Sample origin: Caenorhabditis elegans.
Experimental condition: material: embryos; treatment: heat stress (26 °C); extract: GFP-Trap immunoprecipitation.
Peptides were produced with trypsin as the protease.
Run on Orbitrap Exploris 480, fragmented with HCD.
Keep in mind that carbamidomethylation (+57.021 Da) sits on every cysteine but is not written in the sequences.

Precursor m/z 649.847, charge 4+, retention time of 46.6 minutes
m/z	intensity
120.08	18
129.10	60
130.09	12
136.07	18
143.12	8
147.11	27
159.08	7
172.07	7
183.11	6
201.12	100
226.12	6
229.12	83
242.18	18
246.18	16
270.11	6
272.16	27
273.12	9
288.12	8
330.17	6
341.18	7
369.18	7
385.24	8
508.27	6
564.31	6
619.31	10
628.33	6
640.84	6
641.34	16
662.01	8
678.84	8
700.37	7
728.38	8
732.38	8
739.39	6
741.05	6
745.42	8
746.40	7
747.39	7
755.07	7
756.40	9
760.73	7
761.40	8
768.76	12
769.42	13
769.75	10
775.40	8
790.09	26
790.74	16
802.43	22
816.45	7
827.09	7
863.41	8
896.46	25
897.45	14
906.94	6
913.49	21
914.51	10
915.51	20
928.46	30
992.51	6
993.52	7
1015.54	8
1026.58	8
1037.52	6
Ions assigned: 147.11 (y1), 246.18 (y2), 1037.52 (y9), 678.84 (y12++), 728.38 (y13++), 928.46 (y17++), 992.51 (y18++), 662.01 (y18+++), 756.40 (y21+++), 790.09 (y22+++), 229.12 (b2), 330.17 (b3), 129.10 (y1-H2O), 130.09 (y1-NH3), 341.18 (y6-NH3++), 619.31 (y11-H2O++), 369.18 (b4-H2O), 201.12 (a2), 159.08 (internal TG), 226.12 (internal PQ), 242.18 (internal IK), 270.11 (internal ETG-H2O), 272.16 (internal TGI), 288.12 (internal ETG), 385.24 (internal TGII), 120.08 (immonium F)
Putative peptide: VETGIIKP(ox)GMVVTFAPQNVTTEVK and a sodium ion in place of a proton (+21.982 Da), position not fixed by the fragments (0.20); alternatively VETGIIKPGM(ox)VVTFAPQNVTTEVK + a sodium ion in place of a proton (+21.982 Da) (site open) (0.20)
Neutral mass: 2595.359 Da